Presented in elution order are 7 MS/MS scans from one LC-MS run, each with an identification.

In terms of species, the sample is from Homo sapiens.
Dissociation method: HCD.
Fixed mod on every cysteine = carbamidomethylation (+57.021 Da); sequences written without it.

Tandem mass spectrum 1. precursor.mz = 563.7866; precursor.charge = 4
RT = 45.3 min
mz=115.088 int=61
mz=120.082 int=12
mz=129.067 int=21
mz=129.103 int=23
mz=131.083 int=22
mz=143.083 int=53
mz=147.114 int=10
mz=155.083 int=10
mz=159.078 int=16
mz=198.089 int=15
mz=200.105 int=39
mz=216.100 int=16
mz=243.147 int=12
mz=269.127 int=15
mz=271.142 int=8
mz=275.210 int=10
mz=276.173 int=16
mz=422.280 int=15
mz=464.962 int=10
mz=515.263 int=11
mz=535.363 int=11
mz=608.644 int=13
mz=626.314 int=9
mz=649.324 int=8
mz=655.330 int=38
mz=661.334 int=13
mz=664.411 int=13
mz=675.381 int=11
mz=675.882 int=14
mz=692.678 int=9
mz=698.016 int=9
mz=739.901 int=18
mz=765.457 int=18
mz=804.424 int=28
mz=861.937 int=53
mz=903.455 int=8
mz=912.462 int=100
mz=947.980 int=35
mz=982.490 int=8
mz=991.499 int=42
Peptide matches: {"AAGASATDEEARDELTEIFKK": 0.99}
Theoretical neutral mass: 2251.0968 Da
Share of listed intensity explained: 86%
Protein match: Ubiquitin-associated domain-containing protein 1 (UBAC1, Q9BSL1)
Labelled peaks: y15(2+) = 912.462 | a2 = 115.088 | b2 = 143.083 | y14(2+) = 861.937 | y17(2+) = 991.499 | b3 = 200.105 | y16(2+) = 947.980 | y13(2+) = 804.424 | y1-H2O = 129.103 | int AS-CO = 131.083 | int AG = 129.067 | y12(2+) = 739.901 | y6 = 765.457 | int AS = 159.078 | int GAS = 216.100 | int FK = 276.173 | y3 = 422.280 | int GAS-H2O = 198.089 | y11(2+) isotope = 675.882 | y15(3+) = 608.644 | y17(3+) = 661.334 | y5 = 664.411 | a4 = 243.147 | imm(F) = 120.082 | y11(2+) = 675.381 | y4 = 535.363 | y2 = 275.210 | y1 = 147.114 | y15-H2O(2+) = 903.455 | b4 = 271.142 | y17-H2O(2+) = 982.490

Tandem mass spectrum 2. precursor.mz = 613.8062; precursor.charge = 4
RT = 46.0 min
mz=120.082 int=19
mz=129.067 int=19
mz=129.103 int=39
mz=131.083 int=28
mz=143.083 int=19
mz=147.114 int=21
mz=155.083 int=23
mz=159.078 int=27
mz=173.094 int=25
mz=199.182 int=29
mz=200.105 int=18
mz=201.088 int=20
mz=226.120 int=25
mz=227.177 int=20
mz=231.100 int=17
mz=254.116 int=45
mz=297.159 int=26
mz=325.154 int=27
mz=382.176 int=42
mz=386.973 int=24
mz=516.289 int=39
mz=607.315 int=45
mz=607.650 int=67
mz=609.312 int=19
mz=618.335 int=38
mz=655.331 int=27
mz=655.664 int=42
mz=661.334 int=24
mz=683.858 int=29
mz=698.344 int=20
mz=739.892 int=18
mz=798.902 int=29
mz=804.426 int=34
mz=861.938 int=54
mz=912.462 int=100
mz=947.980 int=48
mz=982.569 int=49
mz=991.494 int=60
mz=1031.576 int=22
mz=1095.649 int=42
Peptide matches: {"EAAAGASATDEEARDELTEIFKK": 0.90}
Theoretical neutral mass: 2451.1765 Da
Share of listed intensity explained: 52%
Protein match: Ubiquitin-associated domain-containing protein 1 (UBAC1, Q9BSL1)
Labelled peaks: y15(2+) = 912.462 | y17(2+) = 991.494 | y14(2+) = 861.938 | y16(2+) = 947.980 | b3-H2O = 254.116 | b5-H2O = 382.176 | y1-H2O = 129.103 | y13(2+) = 804.426 | int AS-CO = 131.083 | b4-H2O = 325.154 | int AS = 159.078 | a2 = 173.094 | y17(3+) = 661.334 | y1 = 147.114 | b2 = 201.088 | imm(F) = 120.082 | int AG = 129.067 | int AA = 143.083 | int AAG = 200.105 | int TE = 231.100

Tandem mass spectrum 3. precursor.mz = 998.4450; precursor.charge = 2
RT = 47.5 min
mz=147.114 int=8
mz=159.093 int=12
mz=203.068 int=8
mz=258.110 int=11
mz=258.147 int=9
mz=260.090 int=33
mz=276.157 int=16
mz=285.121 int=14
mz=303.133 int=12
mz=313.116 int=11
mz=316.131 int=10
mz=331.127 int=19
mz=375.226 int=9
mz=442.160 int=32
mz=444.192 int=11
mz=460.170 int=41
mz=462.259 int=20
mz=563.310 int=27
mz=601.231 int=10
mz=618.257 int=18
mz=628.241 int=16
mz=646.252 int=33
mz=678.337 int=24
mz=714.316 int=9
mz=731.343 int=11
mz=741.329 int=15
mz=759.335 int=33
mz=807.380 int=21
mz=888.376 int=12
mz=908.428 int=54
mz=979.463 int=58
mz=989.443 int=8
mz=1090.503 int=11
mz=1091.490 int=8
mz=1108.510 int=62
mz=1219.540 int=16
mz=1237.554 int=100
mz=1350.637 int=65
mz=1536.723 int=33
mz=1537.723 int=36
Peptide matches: {"SDGAEWLEEATEDTSVEK": 0.99}
Theoretical neutral mass: 1994.8593 Da
Share of listed intensity explained: 97%
Protein match: Ubiquitin-associated domain-containing protein 1 (UBAC1, Q9BSL1)
Labelled peaks: y11 = 1237.554 | y12 = 1350.637 | y10 = 1108.510 | y9 = 979.463 | y8 = 908.428 | b5 = 460.170 | y13 isotope = 1537.723 | b3 = 260.090 | b6 = 646.252 | b7 = 759.335 | y13 = 1536.723 | b5-H2O = 442.160 | y5 = 563.310 | y6 = 678.337 | y7 = 807.380 | y4 = 462.259 | b4 = 331.127 | a6 = 618.257 | y11-H2O = 1219.540 | b6-H2O = 628.241 | y2 = 276.157 | b7-H2O = 741.329 | a4 = 303.133 | b8 = 888.376 | imm(W) = 159.093 | b4-H2O = 313.116 | a7 = 731.343 | int GAEW = 444.192 | y10-H2O = 1090.503 | int GAE = 258.110 | int EW = 316.131 | y2-H2O = 258.147 | y3 = 375.226 | precursor-H2O(2+) = 989.443 | y10-NH3 = 1091.490 | y1 = 147.114 | b2 = 203.068

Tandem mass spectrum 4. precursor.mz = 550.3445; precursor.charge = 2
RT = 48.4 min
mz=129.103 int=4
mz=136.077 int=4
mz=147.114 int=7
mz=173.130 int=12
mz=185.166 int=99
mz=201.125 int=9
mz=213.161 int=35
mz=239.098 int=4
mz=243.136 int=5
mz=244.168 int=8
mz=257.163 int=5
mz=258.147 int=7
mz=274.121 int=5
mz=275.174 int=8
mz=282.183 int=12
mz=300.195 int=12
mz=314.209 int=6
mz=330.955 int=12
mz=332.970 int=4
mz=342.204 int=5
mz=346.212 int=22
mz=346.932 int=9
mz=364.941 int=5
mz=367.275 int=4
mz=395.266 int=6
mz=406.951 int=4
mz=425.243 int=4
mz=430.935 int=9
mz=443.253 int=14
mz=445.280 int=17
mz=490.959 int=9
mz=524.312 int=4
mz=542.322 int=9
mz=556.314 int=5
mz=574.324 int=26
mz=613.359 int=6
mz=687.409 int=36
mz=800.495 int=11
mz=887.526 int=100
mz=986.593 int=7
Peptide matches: {"LVSLIEVAQK": 0.99}
Theoretical neutral mass: 1098.6649 Da
Share of listed intensity explained: 83%
Protein match: Ubiquitin-associated domain-containing protein 1 (UBAC1, Q9BSL1)
Labelled peaks: y8 = 887.526 | a2 = 185.166 | y6 = 687.409 | b2 = 213.161 | y5 = 574.324 | y3 = 346.212 | y4 = 445.280 | int SLIE = 443.253 | b3 = 300.195 | int SL-CO = 173.130 | b3-H2O = 282.183 | y7 = 800.495 | int SL = 201.125 | y2 = 275.174 | y9 = 986.593 | y2-NH3 = 258.147 | y1 = 147.114 | b4-H2O = 395.266 | int SLI = 314.209 | y2-H2O = 257.163 | y5-H2O = 556.314 | int IE = 243.136 | int IEV = 342.204 | y1-H2O = 129.103

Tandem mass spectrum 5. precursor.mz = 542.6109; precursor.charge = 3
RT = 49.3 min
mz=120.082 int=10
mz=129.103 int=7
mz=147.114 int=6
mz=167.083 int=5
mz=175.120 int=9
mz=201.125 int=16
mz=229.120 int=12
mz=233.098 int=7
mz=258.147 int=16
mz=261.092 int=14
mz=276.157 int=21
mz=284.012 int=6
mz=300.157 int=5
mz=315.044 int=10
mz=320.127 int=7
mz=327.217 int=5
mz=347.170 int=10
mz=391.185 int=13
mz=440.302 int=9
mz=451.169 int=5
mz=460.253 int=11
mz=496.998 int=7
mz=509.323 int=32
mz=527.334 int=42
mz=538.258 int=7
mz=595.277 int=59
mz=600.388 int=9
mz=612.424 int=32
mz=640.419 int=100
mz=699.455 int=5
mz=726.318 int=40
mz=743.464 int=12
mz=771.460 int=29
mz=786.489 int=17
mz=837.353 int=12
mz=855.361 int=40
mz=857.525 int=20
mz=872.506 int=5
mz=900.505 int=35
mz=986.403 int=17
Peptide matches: {"RAVISLMEMGFDEK": 0.99}
Theoretical neutral mass: 1624.7953 Da
Share of listed intensity explained: 83%
Protein match: Ubiquitin-associated domain-containing protein 1 (UBAC1, Q9BSL1)
Labelled peaks: b6 = 640.419 | y5 = 595.277 | b5 = 527.334 | y6 = 726.318 | y7 = 855.361 | b8 = 900.505 | b5-H2O = 509.323 | a6 = 612.424 | b7 = 771.460 | y2 = 276.157 | y8 = 986.403 | int IS = 201.125 | y2-H2O = 258.147 | int ME = 261.092 | y3 = 391.185 | a7 = 743.464 | y7-H2O = 837.353 | imm(F) = 120.082 | b4 = 440.302 | int GFD = 320.127 | y4 = 538.258 | int ME-CO = 233.098 | y1-H2O = 129.103 | y1 = 147.114 | a8 = 872.506 | b3 = 327.217 | int MGFD = 451.169

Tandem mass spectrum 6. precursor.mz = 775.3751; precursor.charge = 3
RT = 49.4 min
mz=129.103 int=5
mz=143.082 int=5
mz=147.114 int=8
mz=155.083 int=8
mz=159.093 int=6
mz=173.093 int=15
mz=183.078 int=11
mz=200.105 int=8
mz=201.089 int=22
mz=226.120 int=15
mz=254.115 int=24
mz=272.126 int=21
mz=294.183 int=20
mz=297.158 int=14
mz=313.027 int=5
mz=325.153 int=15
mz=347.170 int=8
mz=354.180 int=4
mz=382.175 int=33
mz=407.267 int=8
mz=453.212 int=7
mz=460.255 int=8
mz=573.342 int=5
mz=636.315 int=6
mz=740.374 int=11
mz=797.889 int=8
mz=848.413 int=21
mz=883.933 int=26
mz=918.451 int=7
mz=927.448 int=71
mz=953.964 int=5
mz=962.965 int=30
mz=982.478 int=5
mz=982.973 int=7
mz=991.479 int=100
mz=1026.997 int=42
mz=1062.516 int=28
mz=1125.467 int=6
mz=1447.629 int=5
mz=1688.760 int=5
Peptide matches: {"EAAAGASATDEEARDELTEIFK": 0.99}
Theoretical neutral mass: 2323.0816 Da
Share of listed intensity explained: 86%
Protein match: Ubiquitin-associated domain-containing protein 1 (UBAC1, Q9BSL1)
Labelled peaks: y18(2+) = 991.479 | y16(2+) = 927.448 | y19(2+) = 1026.997 | b5-H2O = 382.175 | y17(2+) = 962.965 | y20(2+) = 1062.516 | y15(2+) = 883.933 | b3-H2O = 254.115 | b2 = 201.089 | b3 = 272.126 | y14(2+) = 848.413 | y2 = 294.183 | a2 = 173.093 | b4-H2O = 325.153 | y12(2+) = 740.374 | b2-H2O = 183.078 | y13(2+) = 797.889 | y3 = 407.267 | y1 = 147.114 | int AAG = 200.105 | y18-NH3(2+) = 982.973 | b6-H2O = 453.212 | y16-H2O(2+) = 918.451 | y1-H2O = 129.103 | y17-H2O(2+) = 953.964 | int AA = 143.082 | y18-H2O(2+) = 982.478

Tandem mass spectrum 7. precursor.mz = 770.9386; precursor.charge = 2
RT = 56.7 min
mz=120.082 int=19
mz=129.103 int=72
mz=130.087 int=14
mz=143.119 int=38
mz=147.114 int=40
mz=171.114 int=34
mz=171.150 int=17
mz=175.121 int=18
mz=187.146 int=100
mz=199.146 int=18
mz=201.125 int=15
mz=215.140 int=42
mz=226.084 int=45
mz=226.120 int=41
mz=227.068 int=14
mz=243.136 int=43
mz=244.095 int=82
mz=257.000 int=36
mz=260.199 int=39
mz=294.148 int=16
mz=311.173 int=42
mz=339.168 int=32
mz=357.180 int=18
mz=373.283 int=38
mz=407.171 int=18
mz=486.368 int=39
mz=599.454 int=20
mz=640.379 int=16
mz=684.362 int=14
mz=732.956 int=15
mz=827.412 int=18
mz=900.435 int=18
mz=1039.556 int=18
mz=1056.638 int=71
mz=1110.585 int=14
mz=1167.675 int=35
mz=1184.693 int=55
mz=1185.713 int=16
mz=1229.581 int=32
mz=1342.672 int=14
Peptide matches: {"ENIQDQDVLLLIK": 0.99}
Theoretical neutral mass: 1539.8508 Da
Share of listed intensity explained: 48%
Protein match: Ubiquitin-associated domain-containing protein 1 (UBAC1, Q9BSL1)
Labelled peaks: b2 = 244.095 | y1-H2O = 129.103 | y9 = 1056.638 | y10 = 1184.693 | b2-H2O = 226.084 | y1 = 147.114 | y2 = 260.199 | y4 = 486.368 | y3 = 373.283 | y10-NH3 = 1167.675 | b3-H2O = 339.168 | y5 = 599.454 | b3 = 357.180 | b2-NH3 = 227.068 | y1-NH3 = 130.087